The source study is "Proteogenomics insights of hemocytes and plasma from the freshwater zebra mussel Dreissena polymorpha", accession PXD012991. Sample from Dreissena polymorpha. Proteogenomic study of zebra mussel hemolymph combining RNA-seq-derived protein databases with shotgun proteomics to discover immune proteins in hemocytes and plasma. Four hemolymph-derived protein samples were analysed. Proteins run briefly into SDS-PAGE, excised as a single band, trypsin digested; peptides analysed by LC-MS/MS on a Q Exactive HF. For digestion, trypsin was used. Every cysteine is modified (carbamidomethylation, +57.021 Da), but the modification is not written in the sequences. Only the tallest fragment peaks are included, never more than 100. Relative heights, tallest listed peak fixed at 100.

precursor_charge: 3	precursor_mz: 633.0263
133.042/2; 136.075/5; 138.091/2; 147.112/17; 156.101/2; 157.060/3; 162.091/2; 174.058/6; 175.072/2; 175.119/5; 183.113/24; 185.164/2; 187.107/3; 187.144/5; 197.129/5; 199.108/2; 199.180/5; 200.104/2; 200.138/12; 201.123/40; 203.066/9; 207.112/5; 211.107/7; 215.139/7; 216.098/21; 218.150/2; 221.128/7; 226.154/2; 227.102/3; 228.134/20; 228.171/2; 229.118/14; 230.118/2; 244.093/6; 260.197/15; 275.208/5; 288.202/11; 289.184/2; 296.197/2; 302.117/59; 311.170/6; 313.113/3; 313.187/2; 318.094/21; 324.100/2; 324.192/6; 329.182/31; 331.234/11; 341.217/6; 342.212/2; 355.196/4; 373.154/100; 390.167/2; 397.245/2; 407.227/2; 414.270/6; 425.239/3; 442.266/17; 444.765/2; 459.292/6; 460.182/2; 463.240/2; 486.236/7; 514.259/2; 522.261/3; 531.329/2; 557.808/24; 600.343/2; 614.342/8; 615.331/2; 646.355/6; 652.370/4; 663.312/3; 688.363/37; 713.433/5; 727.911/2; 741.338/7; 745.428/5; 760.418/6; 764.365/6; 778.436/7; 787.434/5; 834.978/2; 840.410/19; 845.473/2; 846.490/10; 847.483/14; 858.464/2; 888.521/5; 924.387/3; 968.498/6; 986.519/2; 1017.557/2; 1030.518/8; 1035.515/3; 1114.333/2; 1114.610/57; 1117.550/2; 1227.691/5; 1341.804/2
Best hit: EVLTNLIPEKQEEVKK - 0.99
Mods: none; Precursor mass error: +0.1 ppm; Explained intensity: 32%; Bonds covered: 10 of 15; Precursor neutral mass: 1896.057 Da
Peak annotations: y9 (1114.61), a2 (201.12), LTN internal (329.18), y9++ (557.81), y1 (147.11), LTNL internal (442.27), b2 (229.12), y13++ (778.44), PEKQEE internal (741.34), b2-H2O (211.11), y6 (760.42), b3-H2O (324.19), LTN-H2O internal (311.17), NLI internal (341.22), y2 (275.21), y10 (1227.69), y7 (888.52), PEK internal (355.20), b6-H2O (652.37), b4-H2O (425.24), y14++ (834.98), y5-NH3 (615.33), y8 (1017.56), y7++ (444.77), y12++ (727.91)